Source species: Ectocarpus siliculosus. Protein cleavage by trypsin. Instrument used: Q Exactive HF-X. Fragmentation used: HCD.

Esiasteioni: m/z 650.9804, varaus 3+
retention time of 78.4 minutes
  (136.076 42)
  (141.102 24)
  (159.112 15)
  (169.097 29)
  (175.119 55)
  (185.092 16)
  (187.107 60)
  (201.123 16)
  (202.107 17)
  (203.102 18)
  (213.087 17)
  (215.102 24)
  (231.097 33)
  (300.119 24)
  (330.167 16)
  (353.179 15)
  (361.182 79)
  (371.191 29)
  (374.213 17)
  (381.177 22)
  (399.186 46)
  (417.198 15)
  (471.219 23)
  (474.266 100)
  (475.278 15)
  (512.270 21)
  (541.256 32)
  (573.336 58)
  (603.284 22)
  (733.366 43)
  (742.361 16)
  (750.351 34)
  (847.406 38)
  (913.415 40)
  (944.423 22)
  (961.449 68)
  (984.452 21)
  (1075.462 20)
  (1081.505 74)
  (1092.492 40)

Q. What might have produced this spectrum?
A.
  ETSVITEVMNNC(cam)VLGER (prob. 99%)

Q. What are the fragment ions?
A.
  159.112 internal-SV-CO
  169.097 internal-SV-H2O
  175.119 y1
  187.107 internal-SV
  203.102 a2
  213.087 b2-H2O
  231.097 b2
  300.119 b3-H2O
  330.167 internal-TEV
  361.182 y3
  399.186 b4-H2O
  417.198 b4
  474.266 y4
  512.270 b5-H2O
  573.336 y5
  733.366 y6
  742.361 b7-H2O
  847.406 y7
  944.423 y8-NH3
  961.449 y8
  1075.462 y9-NH3
  1092.492 y9
Probably co-isolated: DVANAVVTVPAYFNDAQR [z=3] - b2 215.102, y3 374.213, b5 471.219, y5 603.284, y6 750.351, y7 913.415, y8 984.452, y9 1081.505